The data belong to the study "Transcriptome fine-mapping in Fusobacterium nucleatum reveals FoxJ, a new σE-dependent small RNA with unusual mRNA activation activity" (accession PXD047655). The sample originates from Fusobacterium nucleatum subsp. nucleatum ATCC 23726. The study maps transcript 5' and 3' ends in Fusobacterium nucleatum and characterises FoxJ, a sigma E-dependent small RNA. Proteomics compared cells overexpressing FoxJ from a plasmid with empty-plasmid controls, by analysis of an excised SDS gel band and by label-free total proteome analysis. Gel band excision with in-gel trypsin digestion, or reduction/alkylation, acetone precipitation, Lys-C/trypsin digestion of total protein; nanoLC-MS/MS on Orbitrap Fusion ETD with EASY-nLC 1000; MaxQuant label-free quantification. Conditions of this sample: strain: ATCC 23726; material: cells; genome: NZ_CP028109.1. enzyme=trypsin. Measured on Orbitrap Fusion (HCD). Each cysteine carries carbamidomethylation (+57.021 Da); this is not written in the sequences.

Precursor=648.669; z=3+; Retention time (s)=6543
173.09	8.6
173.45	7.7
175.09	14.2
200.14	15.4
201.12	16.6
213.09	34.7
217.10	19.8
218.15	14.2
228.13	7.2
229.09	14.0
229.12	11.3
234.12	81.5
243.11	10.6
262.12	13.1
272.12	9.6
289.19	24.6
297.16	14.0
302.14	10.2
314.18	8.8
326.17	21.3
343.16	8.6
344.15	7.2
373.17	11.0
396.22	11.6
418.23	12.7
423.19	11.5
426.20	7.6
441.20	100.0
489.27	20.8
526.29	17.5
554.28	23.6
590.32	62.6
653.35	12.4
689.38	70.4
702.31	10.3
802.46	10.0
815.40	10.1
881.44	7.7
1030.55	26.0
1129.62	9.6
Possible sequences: {"NFPDLDIVGGNIVTAEAAK": "75%", "NFPDLDVIGGNIVTAEAAK": "15%"}
More than one peptide fits the precursor and some of the fragments.
Marked peaks (top candidate): 441.20 int PDLD | 234.12 a2 | 689.38 y7 | 590.32 y6 | 213.09 int PD | 1030.55 y11 | 289.19 y3 | 554.28 int PDLDI | 326.17 int PDL | 489.27 y5 | 201.12 y2-NH3 | 200.14 y2-H2O | 218.15 y2 | 229.09 int GGN | 262.12 b2 | 418.23 y4 | 653.35 int PDLDIV | 229.12 int DL | 373.17 int TAEA | 702.31 b6 | 302.14 int TAE | 815.40 b7 | 802.46 y8 | 1129.62 y12 | 272.12 int AEA | 343.16 int AEAA | 173.09 int TA | 228.13 int NI | 344.15 int DLD